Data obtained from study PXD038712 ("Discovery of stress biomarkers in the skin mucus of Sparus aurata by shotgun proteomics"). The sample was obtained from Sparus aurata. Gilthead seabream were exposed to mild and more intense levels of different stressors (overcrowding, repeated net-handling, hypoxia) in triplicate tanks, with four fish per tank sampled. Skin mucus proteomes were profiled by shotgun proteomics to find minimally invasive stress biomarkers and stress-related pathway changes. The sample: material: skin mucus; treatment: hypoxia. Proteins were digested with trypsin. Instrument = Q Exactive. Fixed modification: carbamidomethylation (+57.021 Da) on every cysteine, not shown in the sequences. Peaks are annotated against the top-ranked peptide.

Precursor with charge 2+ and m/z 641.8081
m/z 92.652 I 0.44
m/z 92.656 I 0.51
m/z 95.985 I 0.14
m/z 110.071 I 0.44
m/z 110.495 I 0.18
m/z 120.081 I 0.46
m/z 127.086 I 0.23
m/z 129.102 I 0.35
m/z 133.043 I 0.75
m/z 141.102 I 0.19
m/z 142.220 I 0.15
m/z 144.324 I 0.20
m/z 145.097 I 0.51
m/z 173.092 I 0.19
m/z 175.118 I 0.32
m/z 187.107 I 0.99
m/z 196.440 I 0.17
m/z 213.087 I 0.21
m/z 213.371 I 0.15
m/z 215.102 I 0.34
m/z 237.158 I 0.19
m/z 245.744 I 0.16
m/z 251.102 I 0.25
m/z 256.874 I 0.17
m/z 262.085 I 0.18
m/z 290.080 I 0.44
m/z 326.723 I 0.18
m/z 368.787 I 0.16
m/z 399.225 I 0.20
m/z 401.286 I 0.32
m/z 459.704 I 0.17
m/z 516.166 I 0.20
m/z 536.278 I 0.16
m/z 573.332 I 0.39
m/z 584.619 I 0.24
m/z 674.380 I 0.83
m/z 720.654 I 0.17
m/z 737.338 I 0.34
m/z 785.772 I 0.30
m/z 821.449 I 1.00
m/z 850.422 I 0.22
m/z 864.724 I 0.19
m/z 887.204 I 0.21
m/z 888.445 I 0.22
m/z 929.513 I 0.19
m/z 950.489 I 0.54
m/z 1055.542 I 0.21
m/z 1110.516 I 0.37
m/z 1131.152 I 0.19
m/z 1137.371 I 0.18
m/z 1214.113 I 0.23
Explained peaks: 175.118 (y1 +R) | 401.286 (y3 +IL) | 573.332 (y5 +GD) | 674.380 (y6 +T) | 821.449 (y7 +F) | 950.489 (y8 +E) | 1110.516 (y9 +C) | 173.092 (b2 +TA) | 145.097 (a2) | 399.225 (int(GDIL)) | 120.081 (imm(F)) | 133.043 (imm(C(cam)))
Sequences that fit: {"TACEFTGDILR": "secure"}
Modifications: only the fixed ones
Formula: C54H87N15O19S
Monoisotopic mass: 1281.6023 Da
Error: -0.5 ppm
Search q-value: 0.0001
Residues the ladder does not order: T1-A2, G7-D8